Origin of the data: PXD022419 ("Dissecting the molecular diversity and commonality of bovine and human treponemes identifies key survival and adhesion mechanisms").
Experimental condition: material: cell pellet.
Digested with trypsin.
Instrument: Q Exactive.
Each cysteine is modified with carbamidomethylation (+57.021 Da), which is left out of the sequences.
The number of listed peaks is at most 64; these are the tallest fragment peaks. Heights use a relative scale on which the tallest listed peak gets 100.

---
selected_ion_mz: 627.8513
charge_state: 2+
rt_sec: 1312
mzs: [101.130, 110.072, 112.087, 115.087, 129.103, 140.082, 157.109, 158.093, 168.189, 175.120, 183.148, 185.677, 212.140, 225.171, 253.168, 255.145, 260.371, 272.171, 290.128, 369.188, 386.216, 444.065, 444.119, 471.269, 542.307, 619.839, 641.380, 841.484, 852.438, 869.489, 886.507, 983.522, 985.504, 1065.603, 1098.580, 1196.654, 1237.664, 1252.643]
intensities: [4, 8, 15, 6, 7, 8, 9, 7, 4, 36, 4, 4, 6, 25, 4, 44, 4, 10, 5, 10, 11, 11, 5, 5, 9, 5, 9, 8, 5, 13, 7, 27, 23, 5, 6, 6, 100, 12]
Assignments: y1 = 175.120; y2 = 272.171; y3 = 386.216; y9 = 985.504; y10 = 1098.580; b4 = 471.269; b5 = 542.307; b6 = 641.380; b8 = 869.489; b9 = 983.522; y1-18 = 157.109; y1-17 = 158.093; y2-17 = 255.145; y3-17 = 369.188; b2-17 = 253.168; Imm-R-17 = 112.087
Call: RLSNAVVENPR
How sure: 99%
Modified residues: none
Elemental formula: C52H91N19O17
Calculated mass: 1253.6840 Da
Precursor mass error: +3.2 ppm
Cleavages seen: 8 of 10
Protein match: 4Fe-4S ferredoxin-type domain-containing protein (HMPREF9195_02062, A0AA87TFS3)
Protein positions: 411-421